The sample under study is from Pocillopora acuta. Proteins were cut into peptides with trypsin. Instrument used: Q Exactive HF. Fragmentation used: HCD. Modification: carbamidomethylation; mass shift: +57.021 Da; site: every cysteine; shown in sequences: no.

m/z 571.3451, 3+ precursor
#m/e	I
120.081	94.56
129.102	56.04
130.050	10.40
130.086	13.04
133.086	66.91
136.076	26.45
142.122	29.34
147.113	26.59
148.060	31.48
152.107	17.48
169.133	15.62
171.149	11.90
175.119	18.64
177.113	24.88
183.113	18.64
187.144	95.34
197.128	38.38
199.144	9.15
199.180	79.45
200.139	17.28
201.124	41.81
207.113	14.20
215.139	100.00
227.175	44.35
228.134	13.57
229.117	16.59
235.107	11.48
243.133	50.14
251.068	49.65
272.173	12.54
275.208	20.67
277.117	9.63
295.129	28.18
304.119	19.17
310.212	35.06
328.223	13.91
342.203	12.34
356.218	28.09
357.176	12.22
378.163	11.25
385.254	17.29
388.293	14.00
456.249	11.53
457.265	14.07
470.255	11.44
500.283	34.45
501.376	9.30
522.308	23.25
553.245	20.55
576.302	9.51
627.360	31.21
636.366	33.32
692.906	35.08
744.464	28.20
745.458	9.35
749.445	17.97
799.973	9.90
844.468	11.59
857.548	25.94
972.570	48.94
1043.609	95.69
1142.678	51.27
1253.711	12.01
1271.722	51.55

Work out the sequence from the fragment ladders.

The neutral mass of the precursor (m/z 571.3451, 3+) is 1711.013 Da.

y ions read from the C-terminal end; the starting point is water plus a proton (19.018):
y1 147.113: +128.095 = K
y2 275.208: +128.095 = K
y3 388.293: +113.085 = L/I
y4 501.376: +113.083 = L/I
y6 744.464: +243.088 = a gap that fits D + Q, or E + N, or G + W (order open)
y7 857.548: +113.084 = L/I
y8 972.570: +115.022 = D
y9 1043.609: +71.039 = A
y10 1142.678: +99.069 = V
y11 1271.722: +129.044 = E
Spacing between the final y ion and MH+: 440.30 = a gap of unknown composition

For the b series, read from the N-terminus and start from a proton (1.007):
b2 215.139: +214.132 = a gap that fits L/I + T (order open)
b3 328.223: +113.084 = L/I

Given the precursor mass, the b ion at 328.223 and the y ion at 1271.722 break bonds that are 113.08 apart: L/I

So far the sequence reads [214.132]LLEVADL[243.088]LLKK, with masses in place of the unread parts. Read L as L or I.

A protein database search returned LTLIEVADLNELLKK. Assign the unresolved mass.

LT weighs 214.132, for the gap of 214.132.
NE weighs 243.086, for the gap of 243.088.
Total: 1711.013 Da calculated, 1711.013 Da from the precursor.

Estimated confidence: high
Peaks accounted for:
ion	m/z
y1	147.11
y2	275.21
y3	388.29
y4	501.38
y6	744.46
y7	857.55
y8	972.57
y9	1043.61
y9++	522.31
y10	1142.68
y11	1271.72
y11++	636.37
y12++	692.91
y13++	749.45
y14++	799.97
b2	215.14
b3	328.22
y1-H2O	129.10
y1-NH3	130.09
y11-H2O	1253.71
y11-H2O++	627.36
b2-H2O	197.13
b3-H2O	310.21
a2	187.14
LI-CO internal	199.18
LN-CO internal	200.14
EV-CO internal	201.12
LI internal	227.18
LN internal	228.13
EV internal	229.12
IE internal	243.13
IEV internal	342.20
LIE internal	356.22
LNE internal	357.18
TLIE internal	457.27